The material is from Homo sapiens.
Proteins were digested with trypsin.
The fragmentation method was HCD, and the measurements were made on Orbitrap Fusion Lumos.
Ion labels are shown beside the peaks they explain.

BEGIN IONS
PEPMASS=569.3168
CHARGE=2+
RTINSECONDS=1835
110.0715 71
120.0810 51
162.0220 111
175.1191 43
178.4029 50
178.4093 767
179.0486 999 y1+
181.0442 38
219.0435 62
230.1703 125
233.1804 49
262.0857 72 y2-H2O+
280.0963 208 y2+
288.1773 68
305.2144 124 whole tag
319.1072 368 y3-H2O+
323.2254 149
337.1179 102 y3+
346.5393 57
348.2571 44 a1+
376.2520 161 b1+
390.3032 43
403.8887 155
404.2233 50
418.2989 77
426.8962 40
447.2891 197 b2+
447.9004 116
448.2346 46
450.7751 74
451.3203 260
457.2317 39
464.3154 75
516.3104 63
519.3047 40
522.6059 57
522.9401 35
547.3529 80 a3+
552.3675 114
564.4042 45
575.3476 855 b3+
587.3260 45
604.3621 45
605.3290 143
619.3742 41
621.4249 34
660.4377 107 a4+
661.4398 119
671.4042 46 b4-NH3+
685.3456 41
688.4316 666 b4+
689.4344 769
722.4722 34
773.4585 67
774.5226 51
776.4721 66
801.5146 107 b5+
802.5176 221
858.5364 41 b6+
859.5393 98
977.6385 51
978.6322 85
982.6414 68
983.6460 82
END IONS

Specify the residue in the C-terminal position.
C (cysteine).

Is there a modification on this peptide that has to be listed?
Yes, namely a TMTpro tag on the N-terminus and carbamidomethylation on C8.

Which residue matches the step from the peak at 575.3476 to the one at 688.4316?
The step is 113.0840; leucine or isoleucine (L/I) has residue mass 113.0841 and matches it.

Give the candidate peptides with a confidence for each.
{"(+304.21)-AAQLIGTC(+57.02)": "99%"}

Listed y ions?
y1, y2 and y3.

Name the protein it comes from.
Hsp70-binding protein 1 (HSPBP1, Q9NZL4), residues 165 to 172.